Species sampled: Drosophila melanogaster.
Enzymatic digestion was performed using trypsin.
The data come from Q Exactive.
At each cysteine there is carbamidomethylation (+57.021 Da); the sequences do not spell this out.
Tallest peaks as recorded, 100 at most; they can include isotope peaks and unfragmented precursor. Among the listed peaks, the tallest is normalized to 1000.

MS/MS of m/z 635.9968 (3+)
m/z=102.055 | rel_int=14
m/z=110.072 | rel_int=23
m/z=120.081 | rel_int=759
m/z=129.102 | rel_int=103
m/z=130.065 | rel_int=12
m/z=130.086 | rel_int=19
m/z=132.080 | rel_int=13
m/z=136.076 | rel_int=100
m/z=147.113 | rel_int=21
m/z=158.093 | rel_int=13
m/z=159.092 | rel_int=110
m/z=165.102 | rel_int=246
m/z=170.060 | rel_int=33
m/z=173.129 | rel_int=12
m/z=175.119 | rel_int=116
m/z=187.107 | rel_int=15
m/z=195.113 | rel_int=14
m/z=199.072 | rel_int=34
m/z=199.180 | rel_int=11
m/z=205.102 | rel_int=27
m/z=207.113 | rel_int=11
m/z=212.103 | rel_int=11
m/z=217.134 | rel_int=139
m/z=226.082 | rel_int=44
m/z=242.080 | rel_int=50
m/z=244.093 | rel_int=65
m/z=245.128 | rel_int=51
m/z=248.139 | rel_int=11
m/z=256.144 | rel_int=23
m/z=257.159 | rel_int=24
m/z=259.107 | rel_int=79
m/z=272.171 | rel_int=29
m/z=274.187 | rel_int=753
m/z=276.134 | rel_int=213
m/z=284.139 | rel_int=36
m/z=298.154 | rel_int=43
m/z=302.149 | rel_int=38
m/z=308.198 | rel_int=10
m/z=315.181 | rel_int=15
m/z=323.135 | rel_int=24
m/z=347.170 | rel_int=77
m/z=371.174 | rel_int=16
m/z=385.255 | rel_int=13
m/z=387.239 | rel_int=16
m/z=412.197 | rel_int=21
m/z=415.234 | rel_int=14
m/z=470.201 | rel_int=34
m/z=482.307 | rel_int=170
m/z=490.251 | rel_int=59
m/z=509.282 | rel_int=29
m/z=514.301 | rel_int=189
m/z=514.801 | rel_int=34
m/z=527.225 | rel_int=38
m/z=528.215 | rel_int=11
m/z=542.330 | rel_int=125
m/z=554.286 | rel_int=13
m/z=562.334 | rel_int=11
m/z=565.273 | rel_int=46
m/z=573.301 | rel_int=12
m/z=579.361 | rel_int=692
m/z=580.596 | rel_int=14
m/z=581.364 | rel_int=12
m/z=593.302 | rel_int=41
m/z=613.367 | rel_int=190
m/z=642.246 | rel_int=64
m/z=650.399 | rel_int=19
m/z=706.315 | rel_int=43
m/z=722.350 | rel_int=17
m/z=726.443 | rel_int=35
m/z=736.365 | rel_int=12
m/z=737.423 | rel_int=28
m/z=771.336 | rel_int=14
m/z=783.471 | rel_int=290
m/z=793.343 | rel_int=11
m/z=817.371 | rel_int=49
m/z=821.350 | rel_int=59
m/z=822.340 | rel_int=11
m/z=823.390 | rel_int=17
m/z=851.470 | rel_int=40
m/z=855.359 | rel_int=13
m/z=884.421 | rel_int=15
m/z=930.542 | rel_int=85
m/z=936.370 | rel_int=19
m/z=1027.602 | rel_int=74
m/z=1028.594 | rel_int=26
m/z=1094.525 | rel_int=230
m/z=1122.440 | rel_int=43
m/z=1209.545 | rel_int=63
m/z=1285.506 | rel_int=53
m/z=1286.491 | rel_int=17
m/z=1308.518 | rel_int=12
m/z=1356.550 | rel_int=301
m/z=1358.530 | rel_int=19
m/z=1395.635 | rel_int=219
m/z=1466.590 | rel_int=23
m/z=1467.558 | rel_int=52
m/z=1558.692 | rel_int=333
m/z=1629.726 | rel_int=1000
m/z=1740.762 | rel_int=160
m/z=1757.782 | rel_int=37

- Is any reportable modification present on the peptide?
  No reportable modification.

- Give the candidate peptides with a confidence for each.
  WKPWQDDVNSAPPIPR
Confidence: 90%

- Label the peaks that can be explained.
  175.12: y1; 272.17: y2; 385.26: y3; 482.31: y4; 579.36: y5; 650.40: y6; 737.42: y7; 851.47: y8; 315.18: b2; 158.09: b2^2+; 562.33: y5-NH3; 298.15: b2-NH3; 823.39: b6-H2O; 412.20: b6-H2O^2+; 470.20: b7-NH3^2+; 159.09: imm(W)
Probably mixed in: FQAYWDDRTEFGDVR, 3+, precursor 635.62. Ions: 274.19: y2; 276.13: b2; 347.17: b3; 593.30: y5; 722.35: y6; 1094.53: y9; 1209.55: y10; 1395.64: y11; 1558.69: y12; 1629.73: y13; 1757.78: y14